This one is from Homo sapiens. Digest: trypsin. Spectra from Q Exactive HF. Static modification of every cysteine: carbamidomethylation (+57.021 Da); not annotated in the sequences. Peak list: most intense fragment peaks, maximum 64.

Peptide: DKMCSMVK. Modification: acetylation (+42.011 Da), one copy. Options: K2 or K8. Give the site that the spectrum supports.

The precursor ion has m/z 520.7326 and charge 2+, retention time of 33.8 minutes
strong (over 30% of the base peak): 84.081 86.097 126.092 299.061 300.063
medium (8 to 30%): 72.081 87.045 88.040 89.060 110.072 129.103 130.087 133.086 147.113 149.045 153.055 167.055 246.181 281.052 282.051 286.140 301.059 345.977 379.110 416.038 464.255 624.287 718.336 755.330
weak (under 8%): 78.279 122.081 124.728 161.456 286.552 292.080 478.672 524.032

Ion(s) b2 at 286.140, y5 at 624.287 and y6 at 755.330: match for K2, no match for K8. DK(+42.01)MCSMVK, with K2 as the site.

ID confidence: 0.98
Fragment annotation:
- 72.081: immonium V
- 84.081: immonium K-NH3
- 88.040: a1
- 126.092: immonium K(ac)-NH3
- 129.103: y1-H2O
- 130.087: y1-NH3
- 147.113: y1
- 246.181: y2
- 286.140: b2
- 464.255: y4
- 624.287: y5
- 755.330: y6